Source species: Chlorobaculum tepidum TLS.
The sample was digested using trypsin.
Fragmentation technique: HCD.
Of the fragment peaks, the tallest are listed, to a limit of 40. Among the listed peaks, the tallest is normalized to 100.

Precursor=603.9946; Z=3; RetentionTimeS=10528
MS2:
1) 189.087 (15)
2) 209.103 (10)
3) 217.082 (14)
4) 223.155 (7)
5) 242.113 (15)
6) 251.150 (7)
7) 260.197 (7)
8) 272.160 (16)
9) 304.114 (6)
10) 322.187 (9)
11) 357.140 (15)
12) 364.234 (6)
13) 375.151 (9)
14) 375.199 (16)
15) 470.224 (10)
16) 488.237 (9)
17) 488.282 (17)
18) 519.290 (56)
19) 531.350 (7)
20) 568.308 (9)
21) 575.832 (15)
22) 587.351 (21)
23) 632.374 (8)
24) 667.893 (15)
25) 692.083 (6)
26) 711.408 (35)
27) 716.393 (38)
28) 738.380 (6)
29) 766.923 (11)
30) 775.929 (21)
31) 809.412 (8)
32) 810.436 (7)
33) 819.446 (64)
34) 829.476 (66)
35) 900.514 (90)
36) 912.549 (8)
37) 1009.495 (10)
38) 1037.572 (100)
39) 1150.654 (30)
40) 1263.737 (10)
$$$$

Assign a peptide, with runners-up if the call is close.
ATSESALLHALEVIAER
Reliability: confident

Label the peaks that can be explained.
1037.572 = y9; 900.514 = y8; 829.476 = y7; 819.446 = y15^2+; 519.290 = y9^2+; 716.393 = y6; 711.408 = y13^2+; 1150.654 = y10; 587.351 = y5; 775.929 = y14^2+; 488.282 = y4; 375.199 = y3; 272.160 = int. SAL; 575.832 = y10^2+; 667.893 = y12^2+; 242.113 = b3-H2O; 189.087 = int. TS; 217.082 = int. SE; 766.923 = y14-H2O^2+; 209.103 = int. HA; 1263.737 = y11; 322.187 = int. LHA; 375.151 = int. SESA; 632.374 = y11^2+; 810.436 = y15-H2O^2+; 223.155 = int. LH-CO; 251.150 = int. LH; 304.114 = int. SES; 364.234 = int. LLH